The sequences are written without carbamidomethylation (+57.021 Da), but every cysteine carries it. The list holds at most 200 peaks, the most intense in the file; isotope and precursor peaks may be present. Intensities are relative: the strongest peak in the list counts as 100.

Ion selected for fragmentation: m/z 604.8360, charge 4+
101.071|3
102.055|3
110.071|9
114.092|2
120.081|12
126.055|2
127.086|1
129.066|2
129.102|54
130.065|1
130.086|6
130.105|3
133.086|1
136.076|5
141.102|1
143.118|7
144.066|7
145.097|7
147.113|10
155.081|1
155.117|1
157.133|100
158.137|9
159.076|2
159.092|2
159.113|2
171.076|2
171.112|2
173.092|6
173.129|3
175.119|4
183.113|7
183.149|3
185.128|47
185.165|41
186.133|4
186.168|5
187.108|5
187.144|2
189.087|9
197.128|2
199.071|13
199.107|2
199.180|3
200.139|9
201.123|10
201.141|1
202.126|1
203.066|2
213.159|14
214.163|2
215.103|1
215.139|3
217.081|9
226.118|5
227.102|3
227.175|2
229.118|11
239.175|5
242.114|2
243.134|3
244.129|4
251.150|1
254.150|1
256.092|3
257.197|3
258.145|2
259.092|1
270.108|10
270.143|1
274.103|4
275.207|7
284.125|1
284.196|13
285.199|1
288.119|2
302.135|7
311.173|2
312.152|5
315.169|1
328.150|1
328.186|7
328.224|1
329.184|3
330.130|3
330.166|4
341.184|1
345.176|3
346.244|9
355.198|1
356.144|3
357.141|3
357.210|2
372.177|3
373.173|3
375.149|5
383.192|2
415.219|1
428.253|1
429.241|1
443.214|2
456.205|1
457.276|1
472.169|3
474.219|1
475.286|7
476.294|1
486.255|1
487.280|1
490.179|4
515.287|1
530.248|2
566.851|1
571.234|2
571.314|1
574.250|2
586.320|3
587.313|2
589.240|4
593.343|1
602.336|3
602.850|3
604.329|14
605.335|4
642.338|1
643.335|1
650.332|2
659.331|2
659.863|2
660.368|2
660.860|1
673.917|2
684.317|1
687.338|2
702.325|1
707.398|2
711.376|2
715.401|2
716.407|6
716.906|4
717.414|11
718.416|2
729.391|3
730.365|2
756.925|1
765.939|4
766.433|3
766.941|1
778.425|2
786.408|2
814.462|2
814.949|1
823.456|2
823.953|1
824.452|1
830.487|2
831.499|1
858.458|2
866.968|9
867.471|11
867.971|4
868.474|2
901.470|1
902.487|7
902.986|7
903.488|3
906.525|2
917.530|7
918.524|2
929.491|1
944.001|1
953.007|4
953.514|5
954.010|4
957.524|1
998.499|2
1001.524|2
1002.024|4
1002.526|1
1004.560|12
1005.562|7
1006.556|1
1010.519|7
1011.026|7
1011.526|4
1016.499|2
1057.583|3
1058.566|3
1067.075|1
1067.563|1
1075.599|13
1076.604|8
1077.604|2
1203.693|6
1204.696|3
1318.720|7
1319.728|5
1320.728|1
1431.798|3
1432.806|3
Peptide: AIVLDTASDVLDKASSLIEEAKK
ID confidence: 99%
PTMs: none; Chemical formula: C105H182N26O38; Theoretical neutral mass: 2415.3108 Da; Share of listed intensity explained: 77%; Backbone bonds with an ion: 19 of 22; Stretches of unproven order: A1-I2, S16-L17, I18-E19
Peak identities: 102.055 imm(E), 129.102 y1-H2O, 130.086 y1-NH3, 130.105 y1-H2O 13C, 145.097 internal TA-CO, 147.113 y1, 155.081 internal TA-H2O, 157.133 a2, 158.137 a2 13C, 159.076 internal AS, 173.092 internal TA, 173.129 internal SL-CO, 183.113 internal SL-H2O, 185.128 b2, 185.165 internal IV-CO, 186.133 b2 13C, 186.168 internal IV-CO 13C, 187.108 internal DV-CO, 189.087 internal DT-CO, 199.071 internal DT-H2O, 199.180 internal LI-CO, 200.139 internal KA, 201.123 internal SL, 201.141 internal KA 13C, 202.126 internal SL 13C, 203.066 internal SD, 213.159 internal IV, 214.163 internal IV 13C, 215.103 internal DV, 215.139 internal IE-CO, 217.081 internal DT, 227.175 internal LI, 229.118 internal LD, 243.134 internal IE, 244.129 internal DK, 256.092 internal ASD-H2O, 257.197 y2-H2O, 259.092 internal EE, 270.108 internal DTA-H2O, 274.103 internal ASD, 275.207 y2, 284.125 internal SDV-H2O, 284.196 b3, 285.199 b3 13C, 288.119 internal DTA, 302.135 internal SDV, 311.173 internal EAK-H2O, 312.152 internal LDT-H2O, 328.186 internal VLD, 329.184 internal EAK, 330.130 internal EEA, 330.166 internal LDT, 346.244 y3, 357.210 internal LDK, 372.177 internal IEE, 373.173 internal ASDV, 375.149 internal DTAS, 415.219 internal SDVL, 443.214 internal DVLD, 457.276 y4-H2O, 475.286 y4, 476.294 y4 13C, 586.320 y5-H2O, 593.343 y11-H2O²⁺, 659.863 y12²⁺, 660.368 y12²⁺ 13C, 707.398 y13-H2O²⁺, 716.407 y13²⁺, 716.906 y13²⁺ 13C, 717.414 y6, 718.416 y6 13C, 765.939 y14²⁺, 823.456 y15²⁺, 823.953 y15²⁺ 13C, 824.452 y15²⁺ 13C2, 858.458 y16-NH3²⁺, 866.968 y16²⁺, 867.471 y16²⁺ 13C, 867.971 y16²⁺ 13C2, 868.474 y16²⁺ 13C3, 902.487 y17²⁺, 902.986 y17²⁺ 13C, 903.488 y17²⁺ 13C2, 917.530 y8, 944.001 y18-H2O²⁺, 953.007 y18²⁺, 953.514 y18²⁺ 13C, 954.010 y18²⁺ 13C2, 1001.524 y19-H2O²⁺, 1002.024 y19-H2O²⁺ 13C, 1002.526 y19-H2O²⁺ 13C2, 1004.560 y9, 1005.562 y9 13C, 1010.519 y19²⁺, 1011.026 y19²⁺ 13C, 1011.526 y19²⁺ 13C2, 1057.583 y10-H2O, 1058.566 y10-NH3, 1067.075 y20²⁺, 1075.599 y10, 1076.604 y10 13C, 1077.604 y10 13C2, 1203.693 y11, 1204.696 y11 13C, 1318.720 y12, 1319.728 y12 13C, 1320.728 y12 13C2, 1431.798 y13, 1432.806 y13 13C

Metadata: Organism: Homo sapiens. Sample conditions: material: primary fibroblasts; treatment: untreated control; extract: cytoplasmic fraction; method: LC-MS/MS data-dependent, Q Exactive, label-free. The peptide ions were fragmented by HCD.